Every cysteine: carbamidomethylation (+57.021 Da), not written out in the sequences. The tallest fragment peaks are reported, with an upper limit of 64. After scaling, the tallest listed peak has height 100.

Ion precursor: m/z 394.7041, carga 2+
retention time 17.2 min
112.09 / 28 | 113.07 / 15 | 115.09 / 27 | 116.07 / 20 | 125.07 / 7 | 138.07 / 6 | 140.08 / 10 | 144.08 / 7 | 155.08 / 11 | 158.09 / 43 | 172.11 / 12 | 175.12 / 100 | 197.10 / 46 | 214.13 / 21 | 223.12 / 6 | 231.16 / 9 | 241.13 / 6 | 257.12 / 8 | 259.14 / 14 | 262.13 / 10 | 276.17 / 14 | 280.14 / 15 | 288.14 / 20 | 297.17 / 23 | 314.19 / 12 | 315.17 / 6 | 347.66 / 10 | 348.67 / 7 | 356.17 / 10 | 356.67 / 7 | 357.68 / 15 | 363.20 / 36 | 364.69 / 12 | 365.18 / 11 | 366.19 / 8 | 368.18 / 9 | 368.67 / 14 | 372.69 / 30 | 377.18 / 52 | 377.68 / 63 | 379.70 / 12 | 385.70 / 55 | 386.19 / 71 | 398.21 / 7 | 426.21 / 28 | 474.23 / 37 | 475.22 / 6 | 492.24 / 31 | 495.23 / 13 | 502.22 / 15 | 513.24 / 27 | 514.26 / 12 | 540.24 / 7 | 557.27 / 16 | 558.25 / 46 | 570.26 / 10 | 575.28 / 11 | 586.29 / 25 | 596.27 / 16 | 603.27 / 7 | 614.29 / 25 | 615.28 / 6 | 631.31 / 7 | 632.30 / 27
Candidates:
1. TRGPSDR, probability 0.65
2. other, probability 0.35
Interpreted peaks:
- 112.09: imm(R-NH3)
- 158.09: y1-NH3
- 175.12: y1
- 241.13: b2-NH3
- 257.12: y5-H2O 2+
- 297.17: b3-H2O
- 315.17: b3
- 385.70: parent-H2O 2+
- 386.19: parent-NH3 2+
- 398.21: internal RGPS
- 474.23: y4
- 513.24: y5-H2O
- 586.29: a6
- 596.27: b6-H2O
- 614.29: b6

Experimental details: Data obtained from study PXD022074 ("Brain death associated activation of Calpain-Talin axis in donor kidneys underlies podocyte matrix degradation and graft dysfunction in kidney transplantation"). Origin (species): Homo sapiens. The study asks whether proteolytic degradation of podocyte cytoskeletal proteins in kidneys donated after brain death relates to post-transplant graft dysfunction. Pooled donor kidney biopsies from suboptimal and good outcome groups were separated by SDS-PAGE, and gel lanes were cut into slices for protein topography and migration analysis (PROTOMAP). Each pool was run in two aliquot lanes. Recorded for this sample: run type: fraction series; material: kidney cortex biopsy, pooled; fraction: gel slice 19. The peptides come from proteins digested with trypsin. The mass spectrometer used for acquisition was Q Exactive HF.